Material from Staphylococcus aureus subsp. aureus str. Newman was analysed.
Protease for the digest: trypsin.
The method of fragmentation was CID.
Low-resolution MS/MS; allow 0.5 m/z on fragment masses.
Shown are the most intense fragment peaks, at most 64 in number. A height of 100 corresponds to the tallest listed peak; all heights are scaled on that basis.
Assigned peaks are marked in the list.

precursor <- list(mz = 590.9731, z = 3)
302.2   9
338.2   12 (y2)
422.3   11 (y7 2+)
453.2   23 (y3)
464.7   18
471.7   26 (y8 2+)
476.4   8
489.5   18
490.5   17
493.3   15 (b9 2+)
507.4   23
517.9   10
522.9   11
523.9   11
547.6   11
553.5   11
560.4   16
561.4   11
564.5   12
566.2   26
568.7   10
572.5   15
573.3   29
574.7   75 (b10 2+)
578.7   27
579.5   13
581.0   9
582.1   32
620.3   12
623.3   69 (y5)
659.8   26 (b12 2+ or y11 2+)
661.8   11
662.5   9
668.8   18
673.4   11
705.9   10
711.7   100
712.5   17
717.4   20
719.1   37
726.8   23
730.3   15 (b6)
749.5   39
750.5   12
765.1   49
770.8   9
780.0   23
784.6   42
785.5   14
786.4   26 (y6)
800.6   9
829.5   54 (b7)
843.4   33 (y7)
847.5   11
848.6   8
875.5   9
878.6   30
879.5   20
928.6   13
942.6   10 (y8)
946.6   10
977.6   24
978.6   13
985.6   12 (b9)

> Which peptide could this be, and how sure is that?
KIPDEFVVGYGLDYR - 0.99

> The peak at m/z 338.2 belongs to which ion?
m/z 338.2 = y2; the last 2 residues (YR), charge 1+.

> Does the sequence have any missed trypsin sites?
1: after K1.